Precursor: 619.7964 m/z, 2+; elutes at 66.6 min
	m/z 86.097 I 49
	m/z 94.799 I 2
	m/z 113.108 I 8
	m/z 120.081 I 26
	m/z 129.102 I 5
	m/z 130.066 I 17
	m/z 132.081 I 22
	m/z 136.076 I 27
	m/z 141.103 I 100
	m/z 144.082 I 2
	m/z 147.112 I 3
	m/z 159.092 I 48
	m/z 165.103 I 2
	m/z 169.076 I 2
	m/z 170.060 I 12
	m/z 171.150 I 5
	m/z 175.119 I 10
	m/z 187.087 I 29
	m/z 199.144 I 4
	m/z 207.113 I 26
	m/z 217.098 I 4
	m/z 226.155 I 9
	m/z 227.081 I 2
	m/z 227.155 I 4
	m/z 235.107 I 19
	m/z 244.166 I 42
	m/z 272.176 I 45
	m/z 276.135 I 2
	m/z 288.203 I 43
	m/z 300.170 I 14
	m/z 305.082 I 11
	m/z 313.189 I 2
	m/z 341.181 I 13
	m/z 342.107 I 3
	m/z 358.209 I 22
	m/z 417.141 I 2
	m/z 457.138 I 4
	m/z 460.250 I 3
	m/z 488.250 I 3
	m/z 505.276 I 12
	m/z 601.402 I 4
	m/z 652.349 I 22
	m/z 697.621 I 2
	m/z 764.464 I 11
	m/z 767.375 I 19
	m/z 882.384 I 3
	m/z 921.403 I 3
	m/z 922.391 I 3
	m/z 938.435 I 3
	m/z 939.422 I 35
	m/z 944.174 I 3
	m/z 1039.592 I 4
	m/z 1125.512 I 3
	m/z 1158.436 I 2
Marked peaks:
147.112  y1
244.166  y2
358.209  y3
505.276  y4
652.349  y5
767.375  y6
939.422  y8
1125.512  y9
300.170  b2
129.102  y1-H2O
226.155  y2-H2O
341.181  y3-NH3
488.250  y4-NH3
921.403  y8-H2O
922.391  y8-NH3
272.176  a2
86.097  Imm-L/I
120.081  Imm-F
159.092  Imm-W
Best candidate: LWGDN[Deamidated]FFNPK (99%)
Chemical formula: C60H79N13O16
Matched intensity: 48%
Cleavages seen: 8 of 9
Protein: Elongation factor 2 (SMACR_00852, A0A8S9A7J5)
Protein positions: 246-255
Taxon: Sordaria macrospora
Precursor neutral mass: 1237.578 Da
Order not fixed by the main ion series: G3-D4

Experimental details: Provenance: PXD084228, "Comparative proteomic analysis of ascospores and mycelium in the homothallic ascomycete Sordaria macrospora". Biological source: Sordaria macrospora. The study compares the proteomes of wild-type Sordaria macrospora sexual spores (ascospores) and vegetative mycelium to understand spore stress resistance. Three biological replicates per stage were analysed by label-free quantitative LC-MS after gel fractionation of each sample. Experimental condition: genotype: wild type; medium: SWG medium. Enzyme used for proteolysis: trypsin. Instrument = Q Exactive HF; fragmentation = HCD.